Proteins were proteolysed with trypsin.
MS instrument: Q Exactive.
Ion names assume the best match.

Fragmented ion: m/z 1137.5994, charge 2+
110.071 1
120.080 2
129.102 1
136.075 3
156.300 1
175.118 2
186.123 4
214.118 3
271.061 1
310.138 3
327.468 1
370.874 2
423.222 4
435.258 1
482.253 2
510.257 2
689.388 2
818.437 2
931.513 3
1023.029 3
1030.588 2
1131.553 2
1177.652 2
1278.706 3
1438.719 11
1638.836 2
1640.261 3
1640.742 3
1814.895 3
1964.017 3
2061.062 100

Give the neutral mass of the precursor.
Using (m/z − 1.00728) × 2, the mass is 2273.184 Da.

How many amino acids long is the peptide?
It has 20 residues.

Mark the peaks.
2061.062  y18
1438.719  y12
423.222  internal PPDL
186.123  a2
1278.706  y11
310.138  internal PPD
1964.017  y17
214.118  b2
931.513  y8
1177.652  y10
1638.836  y14
175.118  y1
510.257  internal PPDLS
818.437  y7
1030.588  y9
689.388  y6
120.080  imm. F

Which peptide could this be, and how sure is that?
NVPPDLSIC(cam)TFVLEQSLSVR (confidence 90%)

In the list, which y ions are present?
y1, y6, y7, y8, y9, y10, y11, y12, y14, y17 and y18.

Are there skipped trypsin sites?
There are none.

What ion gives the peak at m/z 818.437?
It is y7 at m/z 818.437: the last 7 residues (EQSLSVR), charge 1+.